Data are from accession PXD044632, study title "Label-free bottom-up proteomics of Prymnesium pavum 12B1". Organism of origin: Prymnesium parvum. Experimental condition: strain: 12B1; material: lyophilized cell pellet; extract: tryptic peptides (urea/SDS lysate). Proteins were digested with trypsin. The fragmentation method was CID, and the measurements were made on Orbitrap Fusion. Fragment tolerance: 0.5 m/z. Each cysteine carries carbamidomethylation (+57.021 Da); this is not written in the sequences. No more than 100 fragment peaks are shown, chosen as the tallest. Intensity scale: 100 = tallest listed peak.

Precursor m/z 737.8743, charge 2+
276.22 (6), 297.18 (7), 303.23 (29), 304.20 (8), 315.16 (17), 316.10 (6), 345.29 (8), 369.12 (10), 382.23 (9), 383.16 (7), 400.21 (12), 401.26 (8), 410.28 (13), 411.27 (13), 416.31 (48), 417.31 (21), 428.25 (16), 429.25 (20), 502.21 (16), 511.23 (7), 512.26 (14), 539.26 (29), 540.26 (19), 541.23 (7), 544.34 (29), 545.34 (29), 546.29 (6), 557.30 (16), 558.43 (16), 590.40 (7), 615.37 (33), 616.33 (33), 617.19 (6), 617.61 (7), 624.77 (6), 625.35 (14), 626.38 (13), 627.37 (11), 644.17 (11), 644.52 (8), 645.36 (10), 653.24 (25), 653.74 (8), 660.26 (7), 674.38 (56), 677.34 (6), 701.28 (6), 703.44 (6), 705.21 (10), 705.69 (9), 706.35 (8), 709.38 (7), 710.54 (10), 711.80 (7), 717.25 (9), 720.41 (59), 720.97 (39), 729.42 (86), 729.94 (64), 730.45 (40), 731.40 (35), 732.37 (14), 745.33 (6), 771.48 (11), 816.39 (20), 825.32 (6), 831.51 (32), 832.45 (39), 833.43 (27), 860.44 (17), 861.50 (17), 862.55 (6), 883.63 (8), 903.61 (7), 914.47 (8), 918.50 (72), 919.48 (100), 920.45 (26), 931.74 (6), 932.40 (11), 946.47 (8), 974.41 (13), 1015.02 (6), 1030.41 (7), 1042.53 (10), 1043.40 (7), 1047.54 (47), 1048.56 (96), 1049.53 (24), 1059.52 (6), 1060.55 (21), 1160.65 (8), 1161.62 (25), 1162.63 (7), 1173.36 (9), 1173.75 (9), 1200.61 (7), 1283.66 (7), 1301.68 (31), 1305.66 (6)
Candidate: GIGSLESTDAQLQR
Confidence: 99%
Modifications: none | Elemental formula: C60H103N19O24 | Precursor mass error: -5.6 ppm | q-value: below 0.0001 | From protein: Letm1 RBD domain-containing protein (AB1Y20_000829, A0AB34KA93) | Protein positions: 266-279 | Taxon: Prymnesium parvum | Stretches of unproven order: I2-S4, Q13-R14
Fragment matches: 918.50 = y(8)+, 416.31 = y(3)+, 1047.54 = y(9)+, 730.45 = y(6)+, 615.37 = y(5)+, 831.51 = y(7)+, 544.34 = y(4)+, 539.26 = b(6)-H2O+, 303.23 = y(2)+, 315.16 = b(4)+, 860.44 = b(9)+, 557.30 = b(6)+, 428.25 = b(5)+, 410.28 = b(5)-H2O+, 400.21 = a(5)+, 1042.53 = b(11)-NH3+, 1160.65 = y(10)+, 914.47 = b(10)-NH3+, 1043.40 = b(11)-NH3+ M+1, 297.18 = b(4)-H2O+, 709.38 = y(13)++, 1283.66 = b(13)-NH3+, 1059.52 = b(11)+, 745.33 = b(8)+